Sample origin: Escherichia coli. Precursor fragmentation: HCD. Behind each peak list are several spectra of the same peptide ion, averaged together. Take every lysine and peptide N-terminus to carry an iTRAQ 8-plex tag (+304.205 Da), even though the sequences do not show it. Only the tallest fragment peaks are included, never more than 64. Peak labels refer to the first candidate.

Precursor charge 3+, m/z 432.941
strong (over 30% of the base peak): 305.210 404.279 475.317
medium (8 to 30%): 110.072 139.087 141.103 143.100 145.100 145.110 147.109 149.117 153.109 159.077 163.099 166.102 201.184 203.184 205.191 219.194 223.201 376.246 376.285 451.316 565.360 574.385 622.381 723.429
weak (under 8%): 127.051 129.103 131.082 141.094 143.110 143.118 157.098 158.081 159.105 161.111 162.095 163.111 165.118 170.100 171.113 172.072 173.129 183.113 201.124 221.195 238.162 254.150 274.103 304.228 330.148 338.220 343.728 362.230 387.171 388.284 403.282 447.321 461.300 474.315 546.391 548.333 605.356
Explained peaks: 131.08 [internal TG-CO], 143.12 [internal AV-CO], 159.08 [internal TG], 171.11 [internal AV], 172.07 [internal GN], 173.13 [internal VT-CO], 183.11 [internal VT-H2O], 201.12 [internal VT], 305.21 [cleaved tag], 376.29 [a1], 404.28 [b1], 447.32 [a2], 451.32 [y1], 475.32 [b2], 546.39 [a3], 548.33 [y2-NH3], 565.36 [y2], 574.39 [b3], 605.36 [y3-NH3], 622.38 [y3], 723.43 [y4]
Ranked matches:
1) VAVTGNK - confident
PTMs: only the fixed ones
Chemical formula: C43[13C]14H101N15[15N]2O16
Share of listed intensity explained: 50%
Protein: Large ribosomal subunit protein uL13 (rplM, P0AA10)
Position in protein: 62-68
Taxon: Escherichia coli
Stretches of unproven order: none